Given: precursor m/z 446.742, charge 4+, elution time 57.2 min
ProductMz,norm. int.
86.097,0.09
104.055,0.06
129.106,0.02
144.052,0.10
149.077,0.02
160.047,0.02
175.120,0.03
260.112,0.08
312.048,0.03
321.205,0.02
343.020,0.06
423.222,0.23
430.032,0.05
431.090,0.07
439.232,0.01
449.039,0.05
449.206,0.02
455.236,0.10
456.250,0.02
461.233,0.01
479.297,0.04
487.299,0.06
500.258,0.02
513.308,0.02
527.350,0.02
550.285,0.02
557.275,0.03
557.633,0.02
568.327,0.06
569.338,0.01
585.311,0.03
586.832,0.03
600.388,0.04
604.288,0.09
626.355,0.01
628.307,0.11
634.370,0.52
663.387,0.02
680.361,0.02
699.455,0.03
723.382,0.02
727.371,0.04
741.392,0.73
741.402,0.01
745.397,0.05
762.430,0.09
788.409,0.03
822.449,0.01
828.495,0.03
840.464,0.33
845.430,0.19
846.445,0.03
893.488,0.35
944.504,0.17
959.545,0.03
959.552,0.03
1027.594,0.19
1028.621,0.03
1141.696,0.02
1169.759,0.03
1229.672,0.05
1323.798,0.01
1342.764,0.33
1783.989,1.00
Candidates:
  LARVEGDVVGGYLHGNK	secure
PTMs: none
Theoretical neutral mass: 1782.9377 Da
Backbone bonds with an ion: 9 of 16
Measured neutral mass: 1782.939 Da
Order not fixed by the main ion series: A2-E5, G11-Y12, H14-K17
Peak labels: 741.39 is b7, 840.46 is b8, 423.22 is y8(2+), 845.43 is y8, 944.50 is y9, 455.24 is y4, 86.10 is L/I immonium, 568.33 is y5, 788.41 is y7, 723.38 is b7-H2O, 557.63 is y16(3+), 626.36 is b6, 569.34 is b5, 822.45 is b8-H2O

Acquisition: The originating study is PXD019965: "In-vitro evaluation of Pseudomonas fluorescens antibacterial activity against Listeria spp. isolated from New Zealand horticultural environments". This sample is of Pseudomonas fluorescens origin. Recorded for this sample: material: cells; medium: BHI broth; time: 24 h growth; extract: whole-cell lysate, tryptic digest. The protein sample was treated with trypsin for digestion. The instrument was TripleTOF 6600.